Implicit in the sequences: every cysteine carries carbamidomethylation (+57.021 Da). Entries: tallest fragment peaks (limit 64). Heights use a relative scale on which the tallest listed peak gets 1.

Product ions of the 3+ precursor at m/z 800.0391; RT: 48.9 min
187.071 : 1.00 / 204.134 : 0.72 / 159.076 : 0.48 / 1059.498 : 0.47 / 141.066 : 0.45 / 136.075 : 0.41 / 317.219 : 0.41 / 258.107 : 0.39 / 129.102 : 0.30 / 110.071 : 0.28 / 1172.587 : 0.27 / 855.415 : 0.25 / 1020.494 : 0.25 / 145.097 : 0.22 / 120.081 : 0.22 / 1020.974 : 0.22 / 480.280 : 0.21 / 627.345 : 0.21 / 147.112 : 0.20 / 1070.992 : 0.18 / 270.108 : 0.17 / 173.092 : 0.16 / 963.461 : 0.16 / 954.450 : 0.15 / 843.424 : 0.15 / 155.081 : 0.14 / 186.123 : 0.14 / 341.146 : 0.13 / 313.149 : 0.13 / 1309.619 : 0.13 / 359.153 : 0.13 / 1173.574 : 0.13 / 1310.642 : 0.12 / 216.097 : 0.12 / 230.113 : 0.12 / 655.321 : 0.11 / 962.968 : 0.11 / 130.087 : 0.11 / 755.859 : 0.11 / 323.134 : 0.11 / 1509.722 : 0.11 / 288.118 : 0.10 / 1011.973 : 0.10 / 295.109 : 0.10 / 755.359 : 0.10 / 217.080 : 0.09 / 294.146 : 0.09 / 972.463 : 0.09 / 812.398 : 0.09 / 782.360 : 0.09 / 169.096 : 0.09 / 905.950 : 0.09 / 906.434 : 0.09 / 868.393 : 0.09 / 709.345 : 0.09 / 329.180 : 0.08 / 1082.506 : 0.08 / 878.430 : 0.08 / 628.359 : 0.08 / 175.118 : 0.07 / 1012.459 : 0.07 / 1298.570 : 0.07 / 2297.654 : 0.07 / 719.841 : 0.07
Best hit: ADATDNTSLAEHLSETDFYLGK
Posterior probability: 0.99
Close rivals: -
Calculated monoisotopic mass: 2397.0972 Da
Mass error: -0.7 ppm
Intensity explained: 78%
Precursor neutral mass: 2397.095 Da
Assignments:
187.071 : 1.00 [b2] / 204.134 : 0.72 [y2] / 159.076 : 0.48 [a2] / 1059.498 : 0.47 [y9] / 141.066 : 0.45 [none] / 136.075 : 0.41 [Imm-Y] / 317.219 : 0.41 [y3] / 258.107 : 0.39 [b3] / 129.102 : 0.30 [y1-18] / 110.071 : 0.28 [Imm-H] / 1172.587 : 0.27 [y10] / 855.415 : 0.25 [y15^2] / 1020.494 : 0.25 [y18^2] / 145.097 : 0.22 [int AT-28] / 120.081 : 0.22 [Imm-F] / 1020.974 : 0.22 [none] / 480.280 : 0.21 [y4] / 627.345 : 0.21 [y5] / 147.112 : 0.20 [y1] / 1070.992 : 0.18 [y19^2] / 270.108 : 0.17 [int DAT-18] / 173.092 : 0.16 [int AT] / 963.461 : 0.16 [none] / 954.450 : 0.15 [y8-18] / 843.424 : 0.15 [y7] / 155.081 : 0.14 [int AT-18] / 186.123 : 0.14 [y2-18] / 341.146 : 0.13 [b4-18] / 313.149 : 0.13 [none] / 1309.619 : 0.13 [y11] / 359.153 : 0.13 [b4] / 1173.574 : 0.13 [none] / 1310.642 : 0.12 [none] / 216.097 : 0.12 [int NT] / 230.113 : 0.12 [a3] / 655.321 : 0.11 [y11^2] / 962.968 : 0.11 [y17^2] / 130.087 : 0.11 [y1-17] / 755.859 : 0.11 [y13^2+i] / 323.134 : 0.11 [none] / 1509.722 : 0.11 [y13] / 288.118 : 0.10 [int DAT] / 1011.973 : 0.10 [y18-17^2] / 295.109 : 0.10 [none] / 755.359 : 0.10 [y13^2] / 217.080 : 0.09 [int TD] / 294.146 : 0.09 [none] / 972.463 : 0.09 [y8] / 812.398 : 0.09 [none] / 782.360 : 0.09 [none] / 169.096 : 0.09 [none] / 905.950 : 0.09 [y16^2] / 906.434 : 0.09 [none] / 868.393 : 0.09 [none] / 709.345 : 0.09 [none] / 329.180 : 0.08 [none] / 1082.506 : 0.08 [none] / 878.430 : 0.08 [none] / 628.359 : 0.08 [none] / 175.118 : 0.07 [none] / 1012.459 : 0.07 [none] / 1298.570 : 0.07 [none] / 2297.654 : 0.07 [none] / 719.841 : 0.07 [y12^2]

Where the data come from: Digest: trypsin. Instrument: Q Exactive (fragmentation by HCD).